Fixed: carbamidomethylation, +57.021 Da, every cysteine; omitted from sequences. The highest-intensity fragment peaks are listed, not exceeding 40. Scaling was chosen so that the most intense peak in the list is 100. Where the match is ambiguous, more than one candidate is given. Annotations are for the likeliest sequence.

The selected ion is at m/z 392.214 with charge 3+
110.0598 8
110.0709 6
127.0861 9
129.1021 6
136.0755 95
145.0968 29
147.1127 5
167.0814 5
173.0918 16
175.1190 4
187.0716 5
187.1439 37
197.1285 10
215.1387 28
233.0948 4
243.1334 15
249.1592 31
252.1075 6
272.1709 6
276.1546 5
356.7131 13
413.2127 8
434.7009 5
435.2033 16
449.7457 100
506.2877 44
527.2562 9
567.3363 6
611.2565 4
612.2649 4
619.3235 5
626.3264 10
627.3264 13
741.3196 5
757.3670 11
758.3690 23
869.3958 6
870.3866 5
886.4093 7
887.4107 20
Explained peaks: 136.08 = Y immonium, 175.12 = y1, 187.07 = int GE, 249.16 = a2, 272.17 = y2, 356.71 = y6^2+, 449.75 = y8^2+, 506.29 = y9^2+, 567.34 = y5-NH3
Shortlist:
1) YLGEQGVRPR, 99%
Modified residues: none; Molecular formula: C51H83N17O15; Calculated monoisotopic mass: 1173.6255 Da; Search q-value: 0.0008; Neutral mass: 1173.620 Da
Looks chimeric with: ATLEMVNHEK [z=3] - 147.11 = y1, 173.09 = b2, 276.15 = y2, 413.21 = y3, 527.26 = y4, 626.33 = y5, 757.37 = y6, 886.41 = y7

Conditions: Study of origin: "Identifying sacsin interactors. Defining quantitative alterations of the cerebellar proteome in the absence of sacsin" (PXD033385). The study covers Homo sapiens and Mus musculus. Conditions of this sample: strain: C57BL/6; material: cerebellum; genotype: wild type; extract: whole tissue lysate (8 M urea); method: Orbitrap Exploris 480. Proteolytic enzyme: trypsin. Ions fragmented via HCD.